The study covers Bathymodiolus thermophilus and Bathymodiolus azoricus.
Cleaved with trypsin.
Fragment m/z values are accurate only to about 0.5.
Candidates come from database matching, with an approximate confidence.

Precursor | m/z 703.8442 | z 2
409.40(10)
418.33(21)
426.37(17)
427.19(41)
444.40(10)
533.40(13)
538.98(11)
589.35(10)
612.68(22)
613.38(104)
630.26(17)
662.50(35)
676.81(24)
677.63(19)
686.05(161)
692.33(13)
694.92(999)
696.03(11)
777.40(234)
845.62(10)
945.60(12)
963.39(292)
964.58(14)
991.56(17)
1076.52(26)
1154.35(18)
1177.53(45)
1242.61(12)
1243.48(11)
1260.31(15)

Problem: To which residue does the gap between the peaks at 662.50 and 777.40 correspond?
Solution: Here the gap is 114.90, a match for aspartate (D) with its residue mass of 115.03.

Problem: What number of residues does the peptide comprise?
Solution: The peptide has 12 residues.

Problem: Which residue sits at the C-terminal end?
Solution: It is lysine (K).

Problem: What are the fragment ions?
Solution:
418.33 y4
662.50 y6 +ED
777.40 y7 +D
963.39 y8 +W
1177.53 y10 +TL
427.19 b4-17
613.38 b5-17
694.92 precursor-18^2
964.58 y8 13C

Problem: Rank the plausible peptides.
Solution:
* QTTLWDEDSLAK, probability 99%